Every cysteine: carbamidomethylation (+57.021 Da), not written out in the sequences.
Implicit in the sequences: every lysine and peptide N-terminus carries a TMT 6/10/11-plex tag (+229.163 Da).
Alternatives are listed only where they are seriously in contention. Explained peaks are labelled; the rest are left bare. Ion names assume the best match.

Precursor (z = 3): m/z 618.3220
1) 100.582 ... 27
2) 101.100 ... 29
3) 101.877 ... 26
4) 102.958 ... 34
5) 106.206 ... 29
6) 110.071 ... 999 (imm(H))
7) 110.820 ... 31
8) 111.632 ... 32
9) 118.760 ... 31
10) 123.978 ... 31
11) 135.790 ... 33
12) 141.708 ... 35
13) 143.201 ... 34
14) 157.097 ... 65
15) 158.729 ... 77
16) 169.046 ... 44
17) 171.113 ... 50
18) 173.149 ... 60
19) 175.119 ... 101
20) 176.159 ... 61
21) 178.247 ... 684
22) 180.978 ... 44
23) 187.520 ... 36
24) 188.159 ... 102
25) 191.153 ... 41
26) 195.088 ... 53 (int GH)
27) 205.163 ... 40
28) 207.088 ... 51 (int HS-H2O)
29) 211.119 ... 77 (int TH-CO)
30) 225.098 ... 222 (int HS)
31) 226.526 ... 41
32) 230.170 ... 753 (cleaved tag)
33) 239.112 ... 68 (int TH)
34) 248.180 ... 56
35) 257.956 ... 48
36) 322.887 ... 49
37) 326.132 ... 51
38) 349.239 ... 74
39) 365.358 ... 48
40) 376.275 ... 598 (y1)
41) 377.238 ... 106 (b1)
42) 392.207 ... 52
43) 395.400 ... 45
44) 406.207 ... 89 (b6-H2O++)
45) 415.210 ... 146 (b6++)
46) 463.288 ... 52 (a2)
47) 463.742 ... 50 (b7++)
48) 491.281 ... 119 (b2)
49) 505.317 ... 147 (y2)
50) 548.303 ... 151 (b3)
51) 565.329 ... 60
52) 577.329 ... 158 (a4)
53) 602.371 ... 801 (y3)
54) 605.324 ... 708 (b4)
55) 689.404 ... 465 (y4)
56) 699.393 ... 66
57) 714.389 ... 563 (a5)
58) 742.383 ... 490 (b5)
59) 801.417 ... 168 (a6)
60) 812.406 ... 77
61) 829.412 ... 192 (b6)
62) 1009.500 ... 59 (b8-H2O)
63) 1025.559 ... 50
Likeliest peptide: FNGGHSPTHSPEK
Posterior probability: 0.90
PTMs: only the fixed ones
Calculated monoisotopic mass: 1851.9633 Da
Error: -10.3 ppm
Bonds covered: 11 of 12

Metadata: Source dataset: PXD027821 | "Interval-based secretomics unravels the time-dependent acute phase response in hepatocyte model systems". Sample origin: Homo sapiens. Digest: trypsin. What were the spectra measured on? Q Exactive.